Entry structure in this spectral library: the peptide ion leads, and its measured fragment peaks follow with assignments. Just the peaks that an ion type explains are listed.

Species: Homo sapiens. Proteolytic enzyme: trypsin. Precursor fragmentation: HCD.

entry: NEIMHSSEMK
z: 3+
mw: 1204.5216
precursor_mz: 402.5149
ions:
  - {x: 110.072, y: 45, assignment: "imm. H"}
  - {x: 129.103, y: 17, assignment: "y1-H2O"}
  - {x: 130.087, y: 22, assignment: "y1-NH3"}
  - {x: 147.114, y: 20, assignment: "y1"}
  - {x: 216.099, y: 12, assignment: "a2"}
  - {x: 278.152, y: 45, assignment: "y2"}
  - {x: 359.662, y: 79, assignment: "y6 2+"}
  - {x: 416.179, y: 13, assignment: "y7-H2O 2+"}
  - {x: 425.185, y: 100, assignment: "y7 2+"}
  - {x: 481.726, y: 21, assignment: "y8 2+"}
  - {x: 494.229, y: 16, assignment: "y4"}
  - {x: 537.742, y: 13, assignment: "y9-NH3 2+"}
  - {x: 581.258, y: 90, assignment: "y5"}
  - {x: 718.320, y: 44, assignment: "y6"}
ID confidence: 0.99